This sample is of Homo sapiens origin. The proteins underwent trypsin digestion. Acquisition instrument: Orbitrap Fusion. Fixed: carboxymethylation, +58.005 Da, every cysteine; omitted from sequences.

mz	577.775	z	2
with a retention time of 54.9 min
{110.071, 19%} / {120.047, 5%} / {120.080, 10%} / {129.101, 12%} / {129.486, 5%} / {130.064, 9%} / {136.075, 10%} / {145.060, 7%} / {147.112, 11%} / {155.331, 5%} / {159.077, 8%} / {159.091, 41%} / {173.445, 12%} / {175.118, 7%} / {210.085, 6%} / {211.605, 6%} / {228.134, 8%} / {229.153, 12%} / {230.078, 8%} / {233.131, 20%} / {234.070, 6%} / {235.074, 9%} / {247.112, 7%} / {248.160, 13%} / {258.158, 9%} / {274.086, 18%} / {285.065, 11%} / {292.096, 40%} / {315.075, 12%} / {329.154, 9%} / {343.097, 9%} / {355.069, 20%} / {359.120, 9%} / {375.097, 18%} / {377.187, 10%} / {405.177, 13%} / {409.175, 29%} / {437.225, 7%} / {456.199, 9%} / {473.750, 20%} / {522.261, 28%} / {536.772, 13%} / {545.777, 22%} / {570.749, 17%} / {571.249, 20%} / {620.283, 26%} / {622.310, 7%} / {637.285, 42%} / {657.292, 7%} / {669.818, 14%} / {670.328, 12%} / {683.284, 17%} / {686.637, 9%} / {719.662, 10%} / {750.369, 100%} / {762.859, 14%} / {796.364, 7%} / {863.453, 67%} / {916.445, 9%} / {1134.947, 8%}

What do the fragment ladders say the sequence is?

The precursor is at m/z 577.775, its charge is 2+, and its neutral mass is 1153.535 Da.

The y ladder begins at 19.018 (water plus a proton) and is read from the C-terminus:
y1 147.112: +128.094 = K
y2 248.160: +101.048 = T
y3 409.175: +161.015 = C(+58.01)
y4 522.261: +113.086 = L/I
y5 637.285: +115.024 = D
y6 750.369: +113.084 = L/I
y7 863.453: +113.084 = L/I
Gap from the last y ion to MH+: 291.09 = a gap that this step does not resolve

The b series is read from the N-terminus and starts from a proton (1.007):
b2 145.060: +144.053 = possibly G + S (order not shown)
b3 292.096: +147.036 = M(+15.99)
b4 405.177: +113.081 = L/I

Together the steps give {144.053}M(ox)LLDLCTK, with each open stretch written as its mass. Read L as L or I.

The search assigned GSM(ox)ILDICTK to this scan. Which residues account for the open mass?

The gap of 144.053 is GS, calculated 144.053.
Calculated mass 1153.536 Da; observed 1153.535 Da.

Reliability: 99%
Marked peaks:
129.101  y1-18
145.060  b2
147.112  y1
248.160  y2
274.086  b3-18
292.096  b3
377.187  a4
405.177  b4
409.175  y3
522.261  y4
545.777  precursor-64(2+)
637.285  y5
750.369  y6
863.453  y7